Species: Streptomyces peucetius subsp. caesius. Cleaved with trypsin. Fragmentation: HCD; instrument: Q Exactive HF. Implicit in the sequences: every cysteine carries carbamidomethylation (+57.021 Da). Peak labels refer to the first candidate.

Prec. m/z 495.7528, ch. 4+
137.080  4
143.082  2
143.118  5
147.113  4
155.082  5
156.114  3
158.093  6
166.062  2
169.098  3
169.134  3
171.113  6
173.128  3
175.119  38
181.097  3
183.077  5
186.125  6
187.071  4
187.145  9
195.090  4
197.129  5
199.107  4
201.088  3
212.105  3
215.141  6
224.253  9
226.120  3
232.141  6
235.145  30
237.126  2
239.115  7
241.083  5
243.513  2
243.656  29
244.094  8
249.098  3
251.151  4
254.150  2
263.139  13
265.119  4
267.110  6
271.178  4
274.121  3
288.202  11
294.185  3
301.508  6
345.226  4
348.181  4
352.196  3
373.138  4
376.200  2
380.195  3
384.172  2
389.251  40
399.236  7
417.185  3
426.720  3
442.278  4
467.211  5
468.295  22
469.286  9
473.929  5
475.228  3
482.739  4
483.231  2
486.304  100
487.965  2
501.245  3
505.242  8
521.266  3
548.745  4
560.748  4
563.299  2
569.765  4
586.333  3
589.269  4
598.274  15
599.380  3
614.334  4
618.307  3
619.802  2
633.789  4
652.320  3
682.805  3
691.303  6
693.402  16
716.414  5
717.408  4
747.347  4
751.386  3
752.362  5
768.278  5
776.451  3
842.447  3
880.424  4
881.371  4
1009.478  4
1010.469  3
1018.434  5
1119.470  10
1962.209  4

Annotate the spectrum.
y1 +R: 175.119
y2 +I: 288.202
y3 +T: 389.251
y4 +P: 486.304
y4++: 243.656
y5 +L: 599.380
b2 +VY: 263.139
b4 +TH: 501.245
b5 +L: 614.334
b6 +H: 751.386
b6++: 376.200
b7 +E: 880.424
b8 +E: 1009.478
b8++: 505.242
b9++ +E: 569.765
b10++ +G: 598.274
b11++ +A: 633.789
b12++ +D: 691.303
y1-NH3: 158.093
y2-NH3: 271.178
y3-H2O++: 186.125
y4-H2O: 468.295
b4-H2O: 483.231
b9-H2O++: 560.748
b10-H2O++: 589.269
a2: 235.145
a5: 586.333
int(PT-CO): 171.113
int(PT-H2O): 181.097
int(EG): 187.071
int(TI-CO): 187.145
int(TI-H2O): 197.129
int(PT): 199.107
int(TI): 215.141
int(TH): 239.115
int(GAD): 244.094
int(HE-H2O): 249.098
int(HL): 251.151
int(YT): 265.119
int(HE): 267.110
int(THL): 352.196
int(EGAD): 373.138
int(LHE): 380.195

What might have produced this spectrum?
VYTHLHEEEGADLPTIR
Confidence: 99%

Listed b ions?
b2, b4, b5, b6, b7, b8, b9, b10, b11 and b12.

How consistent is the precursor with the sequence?
The error is +3.7 ppm, given a calculated m/z of 495.7510.

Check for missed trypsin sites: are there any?
No site was missed.